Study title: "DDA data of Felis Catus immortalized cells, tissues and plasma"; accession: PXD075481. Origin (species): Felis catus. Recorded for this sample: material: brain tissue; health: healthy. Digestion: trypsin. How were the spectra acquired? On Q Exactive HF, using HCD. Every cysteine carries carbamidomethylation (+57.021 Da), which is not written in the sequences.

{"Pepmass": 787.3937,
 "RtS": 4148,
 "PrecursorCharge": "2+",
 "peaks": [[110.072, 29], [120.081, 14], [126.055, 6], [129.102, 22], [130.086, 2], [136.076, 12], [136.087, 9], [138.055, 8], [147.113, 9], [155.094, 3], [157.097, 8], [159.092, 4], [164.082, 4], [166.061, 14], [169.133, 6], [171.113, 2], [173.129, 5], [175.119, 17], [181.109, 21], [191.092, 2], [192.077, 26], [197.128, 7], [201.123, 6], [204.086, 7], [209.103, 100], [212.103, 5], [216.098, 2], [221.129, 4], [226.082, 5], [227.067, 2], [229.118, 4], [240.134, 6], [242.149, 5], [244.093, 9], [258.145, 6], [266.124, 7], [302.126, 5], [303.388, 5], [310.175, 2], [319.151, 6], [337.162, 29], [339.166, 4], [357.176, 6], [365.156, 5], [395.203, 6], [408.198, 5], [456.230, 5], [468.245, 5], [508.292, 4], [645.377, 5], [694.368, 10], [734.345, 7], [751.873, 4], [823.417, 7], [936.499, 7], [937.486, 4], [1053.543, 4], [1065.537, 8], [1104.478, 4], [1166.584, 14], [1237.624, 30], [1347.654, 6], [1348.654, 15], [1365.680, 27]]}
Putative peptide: AHQATEIEWLGYR (prob. 99%)
Modified residues: none | Calculated mass: 1572.7685 Da | Protein: Ermin (CYTIP, A0ABI7Y5G6) | Position in protein: 189-201 | Stretches of unproven order: G11-Y12
Peak labels: 209.103 [b2], 1237.624 [y10], 110.072 [immonium H], 337.162 [b3], 1365.680 [y11], 181.109 [a2], 175.119 [y1], 1348.654 [y11-NH3], 1166.584 [y9], 136.076 [immonium Y], 694.368 [y5], 1065.537 [y8], 823.417 [y6], 936.499 [y7], 266.124 [HQ internal], 734.345 [b7-NH3], 319.151 [b3-H2O], 395.203 [y3], 408.198 [b4], 159.092 [immonium W], 751.873 [y12²⁺], 508.292 [y4], 191.092 [b2-H2O], 171.113 [LG internal]